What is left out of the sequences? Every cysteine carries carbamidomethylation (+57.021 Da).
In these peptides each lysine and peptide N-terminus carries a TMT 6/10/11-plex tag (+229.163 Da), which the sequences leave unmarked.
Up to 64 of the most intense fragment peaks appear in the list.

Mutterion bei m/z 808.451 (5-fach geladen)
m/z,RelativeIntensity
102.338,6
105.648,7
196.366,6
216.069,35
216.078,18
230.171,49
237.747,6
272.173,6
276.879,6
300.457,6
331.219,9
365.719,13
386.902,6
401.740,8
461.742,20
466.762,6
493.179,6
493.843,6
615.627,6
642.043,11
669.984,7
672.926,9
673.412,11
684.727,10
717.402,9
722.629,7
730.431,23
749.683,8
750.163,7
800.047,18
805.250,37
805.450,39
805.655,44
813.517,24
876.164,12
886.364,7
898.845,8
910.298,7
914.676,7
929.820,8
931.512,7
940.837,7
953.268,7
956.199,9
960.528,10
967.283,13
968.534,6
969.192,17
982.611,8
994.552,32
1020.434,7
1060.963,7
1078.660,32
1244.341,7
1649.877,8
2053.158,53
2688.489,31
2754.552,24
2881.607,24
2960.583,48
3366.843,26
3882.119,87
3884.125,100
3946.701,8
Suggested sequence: TVTAAGAENIQQKTDEKVDESGPPAPSKPR - 0.90
Modified residues: only the fixed ones
Formula: C163[13C]16H297N43[15N]4O57
Theoretical neutral mass: 4037.2205 Da
Explained intensity: 22%
Bond coverage: 9 of 29
Species: Homo sapiens
Fragment matches: 230.171 cleaved tag, 2960.583 b22, 1078.660 y8, 813.517 y5, 2881.607 y20, 730.431 b6, 673.412 b5, 684.727 y15³⁺, 331.219 b1, 968.534 b21³⁺, 272.173 y2

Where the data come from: Origin (species): Homo sapiens. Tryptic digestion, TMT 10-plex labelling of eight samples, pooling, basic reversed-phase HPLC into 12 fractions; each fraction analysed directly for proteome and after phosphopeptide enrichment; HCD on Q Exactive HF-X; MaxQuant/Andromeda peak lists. Experimental condition: strain: iPSC line with NKX2-1 GFP and SFTPC tdTomato reporters; material: iPSC-derived alveolar epithelial type 2 cells; genotype: doxycycline-inducible KRAS G12D in AAVS1; extract: whole proteome; tmt mix: doxycycline vs vehicle. enzyme=trypsin. MS/MS acquired on Q Exactive HF-X. Fragment m/z values are singly charged equivalents where a charge could be assigned, and as recorded otherwise.